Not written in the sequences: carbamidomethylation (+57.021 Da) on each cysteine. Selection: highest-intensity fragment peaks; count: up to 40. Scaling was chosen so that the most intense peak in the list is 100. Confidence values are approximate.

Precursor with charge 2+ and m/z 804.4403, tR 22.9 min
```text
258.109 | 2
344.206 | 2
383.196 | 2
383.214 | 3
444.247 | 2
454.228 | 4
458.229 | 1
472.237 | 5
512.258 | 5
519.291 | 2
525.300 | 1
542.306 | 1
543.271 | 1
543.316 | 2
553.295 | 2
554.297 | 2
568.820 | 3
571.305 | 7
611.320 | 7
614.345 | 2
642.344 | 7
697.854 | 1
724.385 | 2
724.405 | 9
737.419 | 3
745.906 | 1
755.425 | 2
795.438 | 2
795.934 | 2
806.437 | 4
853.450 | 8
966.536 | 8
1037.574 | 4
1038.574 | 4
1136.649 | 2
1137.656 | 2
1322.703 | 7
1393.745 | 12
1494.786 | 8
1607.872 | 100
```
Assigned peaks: 383.214 y3, 512.258 y4, 611.320 y5, 724.405 y6, 853.450 y7, 966.536 y8, 1037.574 y9, 519.291 y9²⁺, 1136.649 y10, 568.820 y10²⁺, 1322.703 y12, 1393.745 y13, 1494.786 y14, 472.237 b5, 571.305 b6, 642.344 b7, 755.425 b8, 454.228 b5-H2O, 553.295 b6-H2O, 737.419 b8-H2O, 444.247 a5, 543.316 a6, 614.345 a7, 795.438 precursor-H2O²⁺, 795.934 precursor-NH3²⁺, 1607.872 precursor, 258.109 AGE internal, 1038.574 y9 isotope, 1137.656 y10 isotope
Likeliest peptide: LTAGEVALELVEHAR
Reliability: 0.99
Modifications: none; Monoisotopic mass: 1606.8679 Da; Precursor error: -1.1 ppm; Intensity explained: 92%; Bond coverage: 11 of 14; Protein's organism: Akkermansia muciniphila

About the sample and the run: Sample organism: Akkermansia muciniphila ATCC BAA-835. Recorded for this sample: strain: ATCC BAA-835; treatment: monoculture; medium: BHI base medium; material: cell pellet; time: 24 h. Peptides were produced with trypsin as the protease. The mass spectrometer was timsTOF Pro.